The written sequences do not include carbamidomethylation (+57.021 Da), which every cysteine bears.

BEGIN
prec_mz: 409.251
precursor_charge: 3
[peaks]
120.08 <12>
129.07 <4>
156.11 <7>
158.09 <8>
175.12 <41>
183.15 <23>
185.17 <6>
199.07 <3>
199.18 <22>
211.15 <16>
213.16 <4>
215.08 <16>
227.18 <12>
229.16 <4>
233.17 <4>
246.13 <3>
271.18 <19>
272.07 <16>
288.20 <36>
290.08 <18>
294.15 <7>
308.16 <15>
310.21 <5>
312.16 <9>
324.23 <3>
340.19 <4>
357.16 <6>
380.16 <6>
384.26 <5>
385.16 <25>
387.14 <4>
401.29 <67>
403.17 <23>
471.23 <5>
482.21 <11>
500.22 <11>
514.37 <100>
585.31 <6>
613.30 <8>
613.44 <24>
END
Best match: ECLPLVLIIR
Assignment confidence: very high, 99%
Could also be: none
Elemental formula: C56H100N14O14S
Share of listed intensity explained: 82%
Bond coverage: 8 of 9
Observed mass: 1224.731 Da
Ion assignments: 158.09 = y1-NH3, 175.12 = y1, 183.15 = int(LP-CO), 185.17 = int(LV-CO), 199.18 = int(LI-CO), 211.15 = int(LP), 213.16 = int(LV), 227.18 = int(LI), 271.18 = y2-NH3, 272.07 = b2-H2O, 288.20 = y2, 290.08 = b2, 310.21 = int(PLV), 324.23 = int(LPL), 384.26 = y3-NH3, 385.16 = b3-H2O, 401.29 = y3, 403.17 = b3, 482.21 = b4-H2O, 500.22 = b4, 514.37 = y4, 585.31 = a5, 613.30 = b5, 613.44 = y5

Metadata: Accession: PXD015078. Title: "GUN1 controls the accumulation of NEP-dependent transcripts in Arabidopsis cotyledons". The sample material stems from Arabidopsis thaliana. Experimental condition: strain: Col-0; genotype: wild type; material: seedlings (cotyledons); treatment: none (no lincomycin); time: 6 days after sowing; extract: soluble protein fraction. Digest: trypsin. Instrument of acquisition: Q Exactive.